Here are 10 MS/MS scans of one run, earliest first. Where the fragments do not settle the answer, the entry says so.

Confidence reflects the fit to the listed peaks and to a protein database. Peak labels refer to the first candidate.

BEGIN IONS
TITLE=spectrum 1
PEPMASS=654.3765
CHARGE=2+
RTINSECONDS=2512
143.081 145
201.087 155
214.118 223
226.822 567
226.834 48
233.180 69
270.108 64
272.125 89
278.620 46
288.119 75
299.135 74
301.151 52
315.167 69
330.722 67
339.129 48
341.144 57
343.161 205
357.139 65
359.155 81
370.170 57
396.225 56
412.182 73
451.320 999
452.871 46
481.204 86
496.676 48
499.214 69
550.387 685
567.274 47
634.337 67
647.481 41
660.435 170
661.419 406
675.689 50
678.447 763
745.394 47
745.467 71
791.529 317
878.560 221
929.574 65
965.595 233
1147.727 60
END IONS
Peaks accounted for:
- 451.32: y1+ +K[TMTpro]
- 550.39: y2+ +V
- 678.45: y3+ +Q
- 791.53: y4+ +I
- 878.56: y5+ +S
- 965.60: y6+ +S
- 143.08: b2+ +AA
- 214.12: b3+ +A
- 343.16: b4+ +E
- 660.44: y3-H2O+
- 661.42: y3-NH3+
- 412.18: b5-H2O+
- 499.21: b6-H2O+
- 315.17: a4+
- 201.09: int. AE
- 270.11: int. AES-H2O
- 272.13: int. AAE
- 288.12: int. AES
- 359.16: int. AAES
Possible peptides:
1. AAAESSIQVK[TMTpro] (99%)
Calculated monoisotopic mass: 1306.7417 Da
Cleavages seen: 8 of 9
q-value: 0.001
Observed mass: 1306.738 Da

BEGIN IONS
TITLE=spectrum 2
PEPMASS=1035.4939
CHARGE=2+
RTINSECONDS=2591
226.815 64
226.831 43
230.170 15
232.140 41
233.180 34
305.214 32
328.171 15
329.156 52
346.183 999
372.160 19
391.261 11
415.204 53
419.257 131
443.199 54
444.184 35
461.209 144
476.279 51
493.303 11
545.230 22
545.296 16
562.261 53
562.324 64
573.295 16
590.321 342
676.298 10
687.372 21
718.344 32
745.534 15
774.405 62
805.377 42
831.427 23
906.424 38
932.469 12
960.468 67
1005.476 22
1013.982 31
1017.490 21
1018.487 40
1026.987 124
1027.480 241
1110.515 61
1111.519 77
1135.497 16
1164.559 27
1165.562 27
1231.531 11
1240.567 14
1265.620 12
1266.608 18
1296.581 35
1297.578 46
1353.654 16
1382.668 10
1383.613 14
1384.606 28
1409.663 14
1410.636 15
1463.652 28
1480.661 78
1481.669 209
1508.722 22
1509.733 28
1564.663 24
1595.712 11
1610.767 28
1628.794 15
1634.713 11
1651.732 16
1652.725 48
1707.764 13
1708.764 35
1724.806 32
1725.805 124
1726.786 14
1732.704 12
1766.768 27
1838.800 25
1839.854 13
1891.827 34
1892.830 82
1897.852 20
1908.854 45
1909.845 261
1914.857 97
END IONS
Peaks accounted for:
- 232.14: y2+ +GR
- 346.18: y3+ +N
- 461.21: y4+ +N[Deamidated]
- 562.26: y5+ +T
- 718.34: y7+ +GV
- 805.38: y8+ +S
- 906.42: y9+ +T
- 1110.52: y11+ +GF
- 1296.58: y13+ +GE
- 1383.61: y14+ +S
- 1480.66: y15+ +P
- 1651.73: y17+ +GN
- 419.26: b1+ +[TMTpro]-N
- 476.28: b2+ +G
- 590.32: b3+ +N
- 687.37: b4+ +P
- 774.41: b5+ +S
- 831.43: b6+ +G
- 960.47: b7+ +E
- 1017.49: b8+ +G
- 1164.56: b9+ +F
- 1409.66: b12+ +TSG
- 1508.72: b13+ +V
- 1724.81: b15+ +TN[Deamidated]
- 328.17: y3-H2O+
- 329.16: y3-NH3+
- 443.20: y4-H2O+
- 444.18: y4-NH3+
- 545.23: y5-NH3+
- 1463.65: y15-NH3+
- 1634.71: y17-NH3+
- 573.30: b3-NH3+
- 1707.76: b15-NH3+
- 391.26: a1+
- 562.32: a3+
- 932.47: a7+
- 1026.99: parent-NH3++
- 305.21: cleaved tag
- 1027.48: parent-NH3++ 13C
- 1111.52: y11+ 13C
- 1165.56: b9+ 13C
- 1297.58: y13+ 13C
- 1509.73: b13+ 13C
Possible peptides:
1. [TMTpro]-NGNPSGEGFTSGVTN[Deamidated]NGR (99%)
Calculated monoisotopic mass: 2068.9735 Da
Cleavages seen: 16 of 17
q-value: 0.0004
Observed mass: 2068.973 Da

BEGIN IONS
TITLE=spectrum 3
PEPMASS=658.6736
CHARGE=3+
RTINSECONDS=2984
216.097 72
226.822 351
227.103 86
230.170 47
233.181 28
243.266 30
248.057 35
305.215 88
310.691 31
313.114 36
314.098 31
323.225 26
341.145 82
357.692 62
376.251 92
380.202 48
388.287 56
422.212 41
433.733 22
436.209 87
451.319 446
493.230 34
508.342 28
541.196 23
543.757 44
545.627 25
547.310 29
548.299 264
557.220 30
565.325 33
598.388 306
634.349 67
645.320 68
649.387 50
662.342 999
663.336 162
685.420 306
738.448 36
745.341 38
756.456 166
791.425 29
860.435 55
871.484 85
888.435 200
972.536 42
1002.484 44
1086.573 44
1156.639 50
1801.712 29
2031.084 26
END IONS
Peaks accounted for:
- 451.32: y1+ +K[TMTpro]
- 598.39: y2+ +F
- 685.42: y3+ +S
- 756.46: y4+ +A
- 871.48: y5+ +N[Deamidated]
- 972.54: y6+ +T
- 1086.57: y7+ +N
- 376.25: b1+ +[TMTpro]-A
- 548.30: b3+ +GD
- 662.34: b4+ +N
- 888.44: b6+ +PE
- 1002.48: b7+ +N
- 738.45: y4-H2O+
- 645.32: b4-NH3+
- 634.35: a4+
- 216.10: int. NT
- 227.10: int. PE
- 341.15: int. NPE
- 557.22: int. PENTN[Deamidated]
- 305.22: cleaved tag
Possible peptides:
1. [TMTpro]-AGDNPENTN[Deamidated]ASFK[TMTpro] (99%)
Calculated monoisotopic mass: 1972.9987 Da
Cleavages seen: 10 of 12
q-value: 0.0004
Taxon: Bdellovibrio bacteriovorus
Observed mass: 1972.999 Da

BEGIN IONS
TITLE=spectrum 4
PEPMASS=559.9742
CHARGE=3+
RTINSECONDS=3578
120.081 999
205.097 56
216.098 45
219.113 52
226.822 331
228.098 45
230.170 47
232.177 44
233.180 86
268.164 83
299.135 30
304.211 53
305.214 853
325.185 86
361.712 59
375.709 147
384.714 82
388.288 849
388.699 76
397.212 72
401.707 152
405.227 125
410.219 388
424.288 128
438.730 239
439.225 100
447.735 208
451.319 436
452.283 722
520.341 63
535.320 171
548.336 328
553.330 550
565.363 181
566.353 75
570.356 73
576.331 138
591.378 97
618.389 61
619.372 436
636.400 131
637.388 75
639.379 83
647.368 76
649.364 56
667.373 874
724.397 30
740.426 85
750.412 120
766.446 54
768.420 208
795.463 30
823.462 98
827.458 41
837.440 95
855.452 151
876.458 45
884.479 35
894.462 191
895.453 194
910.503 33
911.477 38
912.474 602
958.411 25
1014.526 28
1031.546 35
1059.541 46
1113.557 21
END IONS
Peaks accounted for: -
Possible peptides: not identified
Observed mass: 1676.901 Da

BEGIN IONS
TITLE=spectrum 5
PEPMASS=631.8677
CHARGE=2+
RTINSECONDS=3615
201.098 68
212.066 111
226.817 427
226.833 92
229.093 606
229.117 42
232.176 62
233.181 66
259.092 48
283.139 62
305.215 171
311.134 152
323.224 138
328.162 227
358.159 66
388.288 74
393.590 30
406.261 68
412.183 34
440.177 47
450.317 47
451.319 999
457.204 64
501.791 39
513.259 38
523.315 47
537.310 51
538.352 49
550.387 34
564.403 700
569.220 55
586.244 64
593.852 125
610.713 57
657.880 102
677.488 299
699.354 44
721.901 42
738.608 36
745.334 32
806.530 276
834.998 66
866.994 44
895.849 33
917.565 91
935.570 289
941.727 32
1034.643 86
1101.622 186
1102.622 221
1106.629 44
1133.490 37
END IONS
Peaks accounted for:
- 451.32: y1+ +K[TMTpro]
- 564.40: y2+ +L
- 677.49: y3+ +L
- 806.53: y4+ +E
- 935.57: y5+ +E
- 1034.64: y6+ +V
- 229.09: b2+ +NN
- 328.16: b3+ +V
- 457.20: b4+ +E
- 586.24: b5+ +E
- 917.57: y5-H2O+
- 212.07: b2-NH3+
- 311.13: b3-NH3+
- 440.18: b4-NH3+
- 569.22: b5-NH3+
- 201.10: a2+
- 229.12: int. VE
- 259.09: int. EE
- 358.16: int. VEE
- 305.22: cleaved tag
Possible peptides:
1. NNVEELLK[TMTpro] (50%)
2. NNVEELIK[TMTpro] (50%)
Leucine and isoleucine cannot be told apart here.
Observed mass: 1261.721 Da

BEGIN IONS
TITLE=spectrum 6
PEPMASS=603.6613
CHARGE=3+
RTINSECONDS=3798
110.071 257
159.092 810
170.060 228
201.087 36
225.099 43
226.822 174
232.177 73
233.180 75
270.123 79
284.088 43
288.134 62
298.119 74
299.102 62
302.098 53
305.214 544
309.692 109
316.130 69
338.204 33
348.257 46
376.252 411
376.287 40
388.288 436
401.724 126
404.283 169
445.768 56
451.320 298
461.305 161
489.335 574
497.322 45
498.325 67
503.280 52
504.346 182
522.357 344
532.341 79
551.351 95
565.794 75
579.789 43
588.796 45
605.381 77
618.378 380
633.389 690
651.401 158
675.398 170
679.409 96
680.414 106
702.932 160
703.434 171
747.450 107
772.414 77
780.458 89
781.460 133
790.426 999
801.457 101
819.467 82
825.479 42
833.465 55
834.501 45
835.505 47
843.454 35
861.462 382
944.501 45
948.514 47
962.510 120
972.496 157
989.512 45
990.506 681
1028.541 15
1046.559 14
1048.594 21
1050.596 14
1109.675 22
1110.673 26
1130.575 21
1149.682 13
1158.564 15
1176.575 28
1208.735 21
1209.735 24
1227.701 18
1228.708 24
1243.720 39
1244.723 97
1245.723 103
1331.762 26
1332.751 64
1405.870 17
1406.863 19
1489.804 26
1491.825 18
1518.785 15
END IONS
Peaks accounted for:
- 451.32: y1+ +K[TMTpro]
- 522.36: y2+ +A
- 633.39: y3+ +E[Dehydrated]
- 819.47: y4+ +W
- 948.51: y5+ +E
- 376.25: b1+ +[TMTpro]-A
- 489.34: b2+ +L
- 618.38: b3+ +E
- 675.40: b4+ +G
- 790.43: b5+ +D
- 861.46: b6+ +A
- 990.51: b7+ +E
- 1176.58: b8+ +W
- 504.35: y2-H2O+
- 801.46: y4-H2O+
- 401.72: y4-NH3++
- 772.41: b5-H2O+
- 843.45: b6-H2O+
- 972.50: b7-H2O+
- 1158.56: b8-H2O+
- 348.26: a1+
- 833.47: a6+
- 962.51: a7+
- 201.09: int. AE
- 270.12: int. WE[Dehydrated]-CO
- 284.09: int. EGD-H2O
- 288.13: int. EW-CO
- 298.12: int. WE[Dehydrated]
- 302.10: int. EGD
- 316.13: int. EW
- 159.09: immonium W
- 305.21: cleaved tag
Possible peptides:
1. [TMTpro]-ALEGDAEWE[Dehydrated]AK[TMTpro] (80%)
2. another sequence or form (20%)
Observed mass: 1807.962 Da

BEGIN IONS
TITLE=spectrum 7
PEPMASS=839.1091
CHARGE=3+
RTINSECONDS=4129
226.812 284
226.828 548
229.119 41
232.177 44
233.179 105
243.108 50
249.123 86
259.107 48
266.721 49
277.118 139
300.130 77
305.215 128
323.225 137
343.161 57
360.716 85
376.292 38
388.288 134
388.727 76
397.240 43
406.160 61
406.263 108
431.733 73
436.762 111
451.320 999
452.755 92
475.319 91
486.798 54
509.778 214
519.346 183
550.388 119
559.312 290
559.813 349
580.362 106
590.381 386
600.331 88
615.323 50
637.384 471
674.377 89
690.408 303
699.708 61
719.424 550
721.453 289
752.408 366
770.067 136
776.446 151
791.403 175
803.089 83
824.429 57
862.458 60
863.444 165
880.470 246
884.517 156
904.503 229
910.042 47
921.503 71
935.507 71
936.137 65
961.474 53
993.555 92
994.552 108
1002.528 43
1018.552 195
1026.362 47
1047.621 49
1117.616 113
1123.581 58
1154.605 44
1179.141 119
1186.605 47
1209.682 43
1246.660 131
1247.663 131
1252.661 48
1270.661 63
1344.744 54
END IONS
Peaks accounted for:
- 451.32: y1+ +K[TMTpro]
- 580.36: y2+ +Q[Deamidated]
- 637.38: y3+ +G
- 752.41: y4+ +D
- 880.47: y5+ +Q
- 993.56: y6+ +I
- 406.26: b1+ +[TMTpro]-T
- 519.35: b2+ +L
- 590.38: b3+ +A
- 719.42: b4+ +E
- 776.45: b5+ +G
- 904.50: b6+ +Q
- 1018.55: b7+ +N
- 1117.62: b8+ +V
- 1246.66: b9+ +E
- 862.46: y5-H2O+
- 863.44: y5-NH3+
- 431.73: y5-H2O++
- 229.12: int. VE
- 243.11: int. QN
- 249.12: int. EF-CO
- 259.11: int. EF-H2O
- 277.12: int. EF
- 300.13: int. GQN
- 343.16: int. NVE
- 406.16: int. EFE
- 305.22: cleaved tag
- 994.55: y6+ 13C
- 1247.66: b9+ 13C
Possible peptides:
1. [TMTpro]-TLAEGQNVEFEIQDGQ[Deamidated]K[TMTpro] (99%)
Calculated monoisotopic mass: 2514.3099 Da
Cleavages seen: 15 of 16
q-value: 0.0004
Observed mass: 2514.305 Da

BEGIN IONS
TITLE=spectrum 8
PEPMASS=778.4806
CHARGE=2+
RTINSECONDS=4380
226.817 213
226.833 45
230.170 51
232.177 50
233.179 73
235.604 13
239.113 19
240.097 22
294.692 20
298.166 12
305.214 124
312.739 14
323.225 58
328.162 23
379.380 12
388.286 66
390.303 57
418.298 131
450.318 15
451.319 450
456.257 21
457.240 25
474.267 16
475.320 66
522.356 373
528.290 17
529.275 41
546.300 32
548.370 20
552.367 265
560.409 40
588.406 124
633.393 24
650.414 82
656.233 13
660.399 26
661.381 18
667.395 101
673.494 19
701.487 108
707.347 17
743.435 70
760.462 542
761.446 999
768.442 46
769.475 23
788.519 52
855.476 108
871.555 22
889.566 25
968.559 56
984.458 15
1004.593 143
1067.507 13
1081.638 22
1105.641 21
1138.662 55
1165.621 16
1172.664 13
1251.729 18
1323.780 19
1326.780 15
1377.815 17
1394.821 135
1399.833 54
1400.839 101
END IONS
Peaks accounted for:
- 451.32: y1+ +K[TMTpro]
- 552.37: y2+ +T
- 667.40: y3+ +N[Deamidated]
- 768.44: y4+ +T
- 855.48: y5+ +S
- 968.56: y6+ +L
- 1081.64: y7+ +L
- 1138.66: y8+ +G
- 418.30: b1+ +[TMTpro]-L
- 475.32: b2+ +G
- 588.41: b3+ +L
- 701.49: b4+ +L
- 788.52: b5+ +S
- 889.57: b6+ +T
- 1004.59: b7+ +N[Deamidated]
- 1105.64: b8+ +T
- 871.56: b6-H2O+
- 390.30: a1+
- 560.41: a3+
- 673.49: a4+
- 769.48: parent-H2O++
- 305.21: cleaved tag
Possible peptides:
1. [TMTpro]-LGLLSTN[Deamidated]TK[TMTpro] (99%)
Calculated monoisotopic mass: 1554.9478 Da
Cleavages seen: 8 of 8
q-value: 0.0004
Taxon: Bdellovibrio bacteriovorus
Observed mass: 1554.947 Da

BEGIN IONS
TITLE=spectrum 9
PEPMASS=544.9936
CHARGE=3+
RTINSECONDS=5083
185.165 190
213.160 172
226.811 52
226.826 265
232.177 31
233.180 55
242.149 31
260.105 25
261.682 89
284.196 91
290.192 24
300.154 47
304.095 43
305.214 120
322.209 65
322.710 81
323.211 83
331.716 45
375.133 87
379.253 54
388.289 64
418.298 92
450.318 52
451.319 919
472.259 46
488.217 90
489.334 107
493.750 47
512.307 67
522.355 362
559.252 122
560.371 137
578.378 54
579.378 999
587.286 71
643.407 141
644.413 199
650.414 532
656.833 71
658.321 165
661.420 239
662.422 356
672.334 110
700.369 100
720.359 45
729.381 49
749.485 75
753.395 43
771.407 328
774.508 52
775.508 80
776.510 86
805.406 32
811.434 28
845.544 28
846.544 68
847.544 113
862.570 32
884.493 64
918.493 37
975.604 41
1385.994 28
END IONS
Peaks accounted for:
- 451.32: y1+ +K[TMTpro]
- 522.36: y2+ +A
- 261.68: y2++
- 579.38: y3+ +G
- 290.19: y3++
- 650.41: y4+ +A
- 749.49: y5+ +V
- 862.57: y6+ +L
- 213.16: b2+ +VL
- 284.20: b3+ +A
- 512.31: b5+ +LD
- 700.37: b7+ +MG
- 771.41: b8+ +A
- 884.49: b9+ +L
- 845.54: y6-NH3+
- 753.40: b8-H2O+
- 185.17: a2+
- 242.15: int. GAL
- 260.11: int. MGA
- 300.15: int. ALD
- 304.10: int. DMG
- 375.13: int. DMGA
- 305.21: cleaved tag
Possible peptides:
1. VLALDMGALVAGAK[TMTpro] (99%)
Calculated monoisotopic mass: 1631.9605 Da
Cleavages seen: 10 of 13
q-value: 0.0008
Observed mass: 1631.959 Da

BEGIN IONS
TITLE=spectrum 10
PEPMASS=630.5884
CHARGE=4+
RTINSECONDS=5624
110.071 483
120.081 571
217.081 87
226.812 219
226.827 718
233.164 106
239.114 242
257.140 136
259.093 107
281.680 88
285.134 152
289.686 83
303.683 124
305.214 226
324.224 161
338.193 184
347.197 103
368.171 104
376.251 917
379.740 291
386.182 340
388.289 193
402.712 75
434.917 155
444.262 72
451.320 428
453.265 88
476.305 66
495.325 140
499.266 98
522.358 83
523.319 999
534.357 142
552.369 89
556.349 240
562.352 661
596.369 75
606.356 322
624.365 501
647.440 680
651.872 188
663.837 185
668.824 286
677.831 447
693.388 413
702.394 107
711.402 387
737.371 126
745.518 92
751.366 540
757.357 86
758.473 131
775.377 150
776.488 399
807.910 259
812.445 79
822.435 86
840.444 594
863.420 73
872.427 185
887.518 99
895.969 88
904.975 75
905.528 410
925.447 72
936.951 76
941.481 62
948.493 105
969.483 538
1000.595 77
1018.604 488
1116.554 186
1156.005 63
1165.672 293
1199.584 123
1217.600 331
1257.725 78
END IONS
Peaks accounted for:
- 451.32: y1+ +K[TMTpro]
- 534.36: y2+ +T[Dehydrated]
- 647.44: y3+ +L
- 324.22: y3++
- 776.49: y4+ +E
- 905.53: y5+ +E
- 453.27: y5++
- 1018.60: y6+ +L
- 1165.67: y7+ +F
- 651.87: y8++ +H
- 434.92: y8+++
- 702.39: y9++ +T
- 904.98: y12++ +EEF
- 948.49: y13++ +S
- 376.25: b1+ +[TMTpro]-A
- 523.32: b2+ +F
- 624.37: b3+ +T
- 711.40: b4+ +S
- 840.44: b5+ +E
- 969.48: b6+ +E
- 1116.55: b7+ +F
- 1217.60: b8+ +T
- 677.83: b9++ +H
- 751.37: b10++ +F
- 807.91: b11++ +L
- 872.43: b12++ +E
- 936.95: b13++ +E
- 758.47: y4-H2O+
- 379.74: y4-H2O++
- 887.52: y5-H2O+
- 444.26: y5-H2O++
- 1000.60: y6-H2O+
- 895.97: y12-H2O++
- 606.36: b3-H2O+
- 693.39: b4-H2O+
- 822.44: b5-H2O+
- 1199.58: b8-H2O+
- 668.82: b9-H2O++
- 863.42: b12-H2O++
- 495.33: a2+
- 596.37: a3+
- 812.45: a5+
- 217.08: int. SE
- 239.11: int. TH
- 257.14: int. HF-CO
- 259.09: int. EE
- 285.13: int. HF
- 368.17: int. FTH-H2O
- 386.18: int. FTH
- 499.27: int. THFL
- 110.07: immonium H
- 120.08: immonium F
- 305.21: cleaved tag
Possible peptides:
1. [TMTpro]-AFTSEEFTHFLEELT[Dehydrated]K[TMTpro] (90%)
Calculated monoisotopic mass: 2518.3241 Da
Cleavages seen: 15 of 15
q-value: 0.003
Observed mass: 2518.324 Da

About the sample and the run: Digestion was done with trypsin. The mass spectrometer was Orbitrap Fusion Lumos.